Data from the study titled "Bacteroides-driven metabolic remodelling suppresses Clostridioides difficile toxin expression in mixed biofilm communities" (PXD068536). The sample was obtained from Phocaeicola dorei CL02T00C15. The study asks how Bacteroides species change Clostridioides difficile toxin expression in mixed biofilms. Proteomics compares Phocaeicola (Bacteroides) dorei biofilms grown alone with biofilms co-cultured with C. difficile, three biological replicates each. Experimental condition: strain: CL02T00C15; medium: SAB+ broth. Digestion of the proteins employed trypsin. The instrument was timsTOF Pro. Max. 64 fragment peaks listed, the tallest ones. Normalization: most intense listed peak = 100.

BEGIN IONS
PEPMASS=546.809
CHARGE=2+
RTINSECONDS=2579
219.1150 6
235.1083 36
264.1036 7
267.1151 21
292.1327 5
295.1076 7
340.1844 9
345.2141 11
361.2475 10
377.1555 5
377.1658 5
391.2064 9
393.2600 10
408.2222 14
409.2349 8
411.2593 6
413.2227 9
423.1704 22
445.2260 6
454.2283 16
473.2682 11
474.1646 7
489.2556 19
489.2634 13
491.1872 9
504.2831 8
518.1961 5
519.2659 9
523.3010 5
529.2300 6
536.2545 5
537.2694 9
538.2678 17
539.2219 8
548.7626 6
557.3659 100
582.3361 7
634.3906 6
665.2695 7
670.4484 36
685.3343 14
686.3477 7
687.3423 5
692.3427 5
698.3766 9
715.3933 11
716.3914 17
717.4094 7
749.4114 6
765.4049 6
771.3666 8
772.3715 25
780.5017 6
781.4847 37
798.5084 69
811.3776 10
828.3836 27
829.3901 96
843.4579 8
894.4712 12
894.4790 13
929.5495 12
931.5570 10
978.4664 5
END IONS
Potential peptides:
  YMQIPVTIK [very high]
Mods: none | Molecular formula: C51H85N11O13S | Intensity explained: 35% | Backbone bonds with an ion: 5 of 8 | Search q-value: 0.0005 | Precursor neutral mass: 1091.603 Da
Marked peaks: [(267.1151, "a2"), (295.1076, "b2"), (361.2475, "y3"), (411.2593, "internal IPVT"), (423.1704, "b3"), (536.2545, "b4"), (557.3659, "y5"), (670.4484, "y6"), (780.5017, "y7-H2O"), (781.4847, "y7-NH3"), (798.5084, "y7"), (929.5495, "y8")]
Apparently also in the isolation window: DFGSFENFK (2+, m/z 545.75): y3 408.2222, y4 537.2694, y6 771.3666, y7 828.3836